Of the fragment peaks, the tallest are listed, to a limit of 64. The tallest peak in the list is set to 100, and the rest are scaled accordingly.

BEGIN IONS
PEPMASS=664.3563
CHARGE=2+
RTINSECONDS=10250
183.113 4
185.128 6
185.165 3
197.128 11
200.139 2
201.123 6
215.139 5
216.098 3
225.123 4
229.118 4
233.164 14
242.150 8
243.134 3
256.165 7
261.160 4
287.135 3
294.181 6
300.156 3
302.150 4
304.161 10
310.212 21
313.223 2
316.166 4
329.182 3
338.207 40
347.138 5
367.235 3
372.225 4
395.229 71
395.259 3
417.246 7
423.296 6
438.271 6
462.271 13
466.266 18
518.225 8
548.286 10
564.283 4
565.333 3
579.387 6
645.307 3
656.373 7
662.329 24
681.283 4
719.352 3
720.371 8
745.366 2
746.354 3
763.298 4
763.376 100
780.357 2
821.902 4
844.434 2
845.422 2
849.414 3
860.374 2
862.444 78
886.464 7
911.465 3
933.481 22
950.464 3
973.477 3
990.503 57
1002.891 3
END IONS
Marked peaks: int VT-18 at 183.113; a2 at 197.128; int VT at 201.123; int IE-28 at 215.139; int TN at 216.098; b2 at 225.123; int IGA at 242.150; int IE at 243.134; y2-17 at 287.135; y2 at 304.161; a3 at 310.212; int GAVT at 329.182; b3 at 338.207; int TNM at 347.138; a4 at 367.235; b4 at 395.229; y3 at 417.246; a5 at 438.271; b5 at 466.266; y4 at 548.286; b6 at 565.333; y5-17 at 645.307; y5 at 662.329; y6-18 at 745.366; y6-17 at 746.354; y6 at 763.376; y7-18 at 844.434; y7-17 at 845.422; y7 at 862.444; b9 at 911.465; y8 at 933.481; y9-17 at 973.477; y9 at 990.503
Proposed peptide: (-17.03)-QLIGAVTNMIER
Posterior probability: 99%
Next best: n/a
Mods: cyclisation to pyroglutamate on the N-terminus; Molecular formula: C57H98N16O18S; Calculated monoisotopic mass: 1326.6966 Da; Precursor mass error: +1.1 ppm; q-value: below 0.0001; From protein: Nucleoside diphosphate kinase (ndk, Q8KAZ6); Neutral mass: 1326.698 Da

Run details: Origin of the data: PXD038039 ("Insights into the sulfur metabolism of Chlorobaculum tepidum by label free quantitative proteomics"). Organism of origin: Chlorobaculum tepidum TLS. Conditions of this sample: material: whole cell lysate; time: 40 hours post incubation. Protease: trypsin. Fragmentation by HCD.